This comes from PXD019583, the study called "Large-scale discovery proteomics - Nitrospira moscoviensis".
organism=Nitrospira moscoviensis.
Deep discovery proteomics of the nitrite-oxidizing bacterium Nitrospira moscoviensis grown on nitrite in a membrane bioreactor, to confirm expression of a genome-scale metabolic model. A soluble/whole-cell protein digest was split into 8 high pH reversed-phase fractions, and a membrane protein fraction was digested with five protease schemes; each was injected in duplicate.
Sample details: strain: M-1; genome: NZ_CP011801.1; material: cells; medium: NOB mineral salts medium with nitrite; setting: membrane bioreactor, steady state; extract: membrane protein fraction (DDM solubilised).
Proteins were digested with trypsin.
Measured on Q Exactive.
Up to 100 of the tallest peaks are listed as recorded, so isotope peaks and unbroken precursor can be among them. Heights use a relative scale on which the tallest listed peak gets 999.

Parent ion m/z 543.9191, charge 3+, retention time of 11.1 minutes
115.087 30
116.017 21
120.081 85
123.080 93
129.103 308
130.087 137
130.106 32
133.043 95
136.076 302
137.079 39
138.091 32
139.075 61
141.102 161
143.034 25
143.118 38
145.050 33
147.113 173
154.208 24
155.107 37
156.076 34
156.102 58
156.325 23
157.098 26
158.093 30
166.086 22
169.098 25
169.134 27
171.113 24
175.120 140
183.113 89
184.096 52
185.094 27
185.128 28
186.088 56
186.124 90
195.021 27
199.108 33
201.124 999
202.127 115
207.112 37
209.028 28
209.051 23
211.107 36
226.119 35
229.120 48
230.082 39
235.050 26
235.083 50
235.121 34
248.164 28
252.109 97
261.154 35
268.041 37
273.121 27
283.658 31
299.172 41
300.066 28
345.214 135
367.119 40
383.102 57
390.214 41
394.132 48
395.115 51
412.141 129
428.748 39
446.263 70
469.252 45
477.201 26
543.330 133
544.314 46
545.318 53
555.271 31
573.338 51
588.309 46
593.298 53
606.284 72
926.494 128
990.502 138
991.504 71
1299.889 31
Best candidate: DLC(cam)NHPSNVM(ox)TPTK - 99%
Modified residues: carbamidomethylation on C3 and oxidation on M10; Chemical formula: C66H108N20O24S2; Precursor error: +4.2 ppm; Share of listed intensity explained: 46%; Backbone bonds with an ion: 7 of 13; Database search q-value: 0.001; Measured neutral mass: 1628.735 Da
Annotation:
  147.113 y1
  248.164 y2
  345.214 y3
  446.263 y4
  593.298 y5
  990.502 y9
  229.120 b2
  129.103 y1-H2O
  130.087 y1-NH3
  926.494 y9-CH4SO
  555.271 y10-H2O++
  211.107 b2-H2O
  201.124 a2
  412.141 internal-C(cam)NH
  133.043 C(cam) immonium
  130.106 y1-H2O iso1
  202.127 a2 iso1
  991.504 y9 iso1